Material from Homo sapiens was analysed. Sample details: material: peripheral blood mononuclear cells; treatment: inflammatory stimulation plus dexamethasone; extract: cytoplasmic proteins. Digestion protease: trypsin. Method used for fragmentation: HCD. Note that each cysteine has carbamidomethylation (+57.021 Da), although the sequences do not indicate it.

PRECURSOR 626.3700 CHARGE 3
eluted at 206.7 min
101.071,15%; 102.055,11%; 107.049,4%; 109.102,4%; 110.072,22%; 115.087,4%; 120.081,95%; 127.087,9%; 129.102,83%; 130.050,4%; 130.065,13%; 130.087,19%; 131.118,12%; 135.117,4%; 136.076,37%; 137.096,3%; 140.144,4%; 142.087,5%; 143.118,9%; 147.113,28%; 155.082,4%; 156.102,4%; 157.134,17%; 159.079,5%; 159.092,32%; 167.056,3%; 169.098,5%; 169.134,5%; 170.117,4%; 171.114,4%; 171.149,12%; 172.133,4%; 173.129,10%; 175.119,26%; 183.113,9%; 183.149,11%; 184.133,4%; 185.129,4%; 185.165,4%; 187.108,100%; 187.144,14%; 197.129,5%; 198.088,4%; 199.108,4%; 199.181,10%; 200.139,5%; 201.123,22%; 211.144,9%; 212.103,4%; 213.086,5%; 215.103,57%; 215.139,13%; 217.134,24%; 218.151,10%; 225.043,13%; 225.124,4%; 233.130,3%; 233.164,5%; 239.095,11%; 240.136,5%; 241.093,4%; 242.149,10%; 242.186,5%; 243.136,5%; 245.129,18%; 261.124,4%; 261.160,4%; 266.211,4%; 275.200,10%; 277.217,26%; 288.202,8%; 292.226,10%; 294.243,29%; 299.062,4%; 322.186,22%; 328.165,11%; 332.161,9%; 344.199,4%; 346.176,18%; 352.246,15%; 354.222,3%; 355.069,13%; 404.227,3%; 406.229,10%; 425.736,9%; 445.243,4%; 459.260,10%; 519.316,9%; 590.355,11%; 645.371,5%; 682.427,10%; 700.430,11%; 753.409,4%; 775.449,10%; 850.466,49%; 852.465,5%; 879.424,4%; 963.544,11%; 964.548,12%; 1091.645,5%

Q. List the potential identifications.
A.
#1 DVLPFTLKLPYAISTAK (confidence 90%)

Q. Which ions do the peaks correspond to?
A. 120.081: imm(F), 129.102: y1-H2O, 130.087: y1-NH3, 136.076: imm(Y), 147.113: y1, 187.108: a2, 200.139: y2-H2O, 201.123: y2-NH3, 215.103: b2, 218.151: y2, 328.165: internal-PFT-H2O, 332.161: internal-PYA, 346.176: internal-PFT, 406.229: y4, 425.736: y8++, 445.243: internal-LPYA, 459.260: internal-LPFT, 519.316: y5, 590.355: y6, 753.409: y7, 775.449: y14++, 850.466: y8, 963.544: y9, 964.548: y9 iso1, 1091.645: y10

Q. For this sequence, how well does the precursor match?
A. With a calculated m/z of 626.3643, the error comes to +9.1 ppm.